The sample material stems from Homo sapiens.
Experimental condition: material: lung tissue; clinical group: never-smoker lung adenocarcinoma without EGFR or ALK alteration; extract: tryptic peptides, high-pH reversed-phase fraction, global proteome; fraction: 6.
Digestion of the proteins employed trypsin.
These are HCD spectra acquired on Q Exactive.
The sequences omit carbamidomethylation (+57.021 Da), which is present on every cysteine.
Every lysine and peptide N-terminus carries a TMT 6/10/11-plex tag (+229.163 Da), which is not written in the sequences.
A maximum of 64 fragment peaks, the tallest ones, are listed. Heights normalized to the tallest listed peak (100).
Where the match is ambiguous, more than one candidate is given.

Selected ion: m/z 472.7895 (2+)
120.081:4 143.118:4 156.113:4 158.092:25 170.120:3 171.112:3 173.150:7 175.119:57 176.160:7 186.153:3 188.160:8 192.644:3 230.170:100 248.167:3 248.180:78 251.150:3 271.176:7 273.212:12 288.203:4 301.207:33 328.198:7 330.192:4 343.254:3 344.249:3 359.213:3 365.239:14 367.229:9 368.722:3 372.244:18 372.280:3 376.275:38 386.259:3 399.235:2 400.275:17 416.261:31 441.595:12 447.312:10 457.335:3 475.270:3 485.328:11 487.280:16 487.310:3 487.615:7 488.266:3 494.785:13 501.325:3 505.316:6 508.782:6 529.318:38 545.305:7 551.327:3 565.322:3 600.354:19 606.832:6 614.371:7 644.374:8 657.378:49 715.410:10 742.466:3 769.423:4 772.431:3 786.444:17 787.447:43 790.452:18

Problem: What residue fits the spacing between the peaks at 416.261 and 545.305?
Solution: The gap is 129.044, which matches glutamate (E), residue mass 129.043.

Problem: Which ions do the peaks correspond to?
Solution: 158.092: y1-17, 175.119: y1, 230.170: intact tag, 271.176: y2-17, 273.212: a1, 288.203: y2, 301.207: b1, 328.198: y3-17, 372.280: a2, 399.235: y4-17, 400.275: b2, 416.261: y4, 501.325: a3, 529.318: b3, 545.305: y5, 600.354: b4, 644.374: y6, 657.378: b5

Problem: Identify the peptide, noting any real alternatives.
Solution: AVEAGLR (99%)

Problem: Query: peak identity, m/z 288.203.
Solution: The peak at m/z 288.203 belongs to y2, i.e. the last 2 residues (LR), charge 1+.

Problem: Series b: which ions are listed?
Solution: b1, b2, b3, b4 and b5.